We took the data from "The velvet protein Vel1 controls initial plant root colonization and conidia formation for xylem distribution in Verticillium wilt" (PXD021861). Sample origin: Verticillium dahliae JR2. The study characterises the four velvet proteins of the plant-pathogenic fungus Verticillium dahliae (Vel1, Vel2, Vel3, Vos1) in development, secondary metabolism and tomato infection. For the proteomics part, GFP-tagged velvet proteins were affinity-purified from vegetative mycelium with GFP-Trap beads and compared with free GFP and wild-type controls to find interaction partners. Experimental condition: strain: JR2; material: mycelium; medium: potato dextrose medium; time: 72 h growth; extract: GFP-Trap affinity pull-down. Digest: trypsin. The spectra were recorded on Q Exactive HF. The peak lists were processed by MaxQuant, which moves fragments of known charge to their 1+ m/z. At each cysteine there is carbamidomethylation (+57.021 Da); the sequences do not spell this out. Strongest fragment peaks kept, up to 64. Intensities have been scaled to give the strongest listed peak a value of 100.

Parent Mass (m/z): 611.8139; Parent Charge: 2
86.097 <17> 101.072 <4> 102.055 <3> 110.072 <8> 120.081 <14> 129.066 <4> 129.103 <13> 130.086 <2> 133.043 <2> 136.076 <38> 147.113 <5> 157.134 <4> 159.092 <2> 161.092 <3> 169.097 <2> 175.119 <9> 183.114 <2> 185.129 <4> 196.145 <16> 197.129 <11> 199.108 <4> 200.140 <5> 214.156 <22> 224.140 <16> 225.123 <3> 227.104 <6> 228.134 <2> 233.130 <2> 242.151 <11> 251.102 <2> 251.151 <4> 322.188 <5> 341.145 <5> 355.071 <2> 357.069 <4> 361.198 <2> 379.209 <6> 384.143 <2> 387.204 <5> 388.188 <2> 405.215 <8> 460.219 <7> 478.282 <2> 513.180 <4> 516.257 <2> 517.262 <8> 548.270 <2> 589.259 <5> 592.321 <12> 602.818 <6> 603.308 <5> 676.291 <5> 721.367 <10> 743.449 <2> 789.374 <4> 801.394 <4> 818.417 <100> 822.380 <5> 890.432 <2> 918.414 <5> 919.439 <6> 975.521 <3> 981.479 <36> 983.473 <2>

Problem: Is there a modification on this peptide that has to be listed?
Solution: No reportable modification.

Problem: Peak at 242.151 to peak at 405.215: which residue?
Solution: The peaks are 163.064 apart, matching tyrosine (Y) with residue mass 163.063.

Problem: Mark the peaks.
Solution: 86.097: imm L/I, 101.072: a(1), 102.055: imm E, 120.081: imm F, 136.076: imm Y, 175.119: y(1), 199.108: int. PE-CO, 214.156: a(2), 224.140: b(2)-H2O, 225.123: b(2)-NH3, 227.104: int. PE, 242.151: b(2), 322.188: y(2), 341.145: int. PEN, 361.198: y(3)-H2O, 379.209: y(3), 387.204: b(3)-H2O, 388.188: b(3)-NH3, 405.215: b(3), 478.282: y(4), 592.321: y(5), 603.308: prec-NH3(2+), 721.367: y(6), 801.394: y(7)-NH3, 818.417: y(7), 981.479: y(8)

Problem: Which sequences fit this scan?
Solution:
- QLYPENVGFR, 0.99

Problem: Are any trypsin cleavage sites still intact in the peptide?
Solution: Zero.

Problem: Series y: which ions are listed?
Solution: y1, y2, y3, y4, y5, y6, y7 and y8.

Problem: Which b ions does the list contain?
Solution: b2 and b3.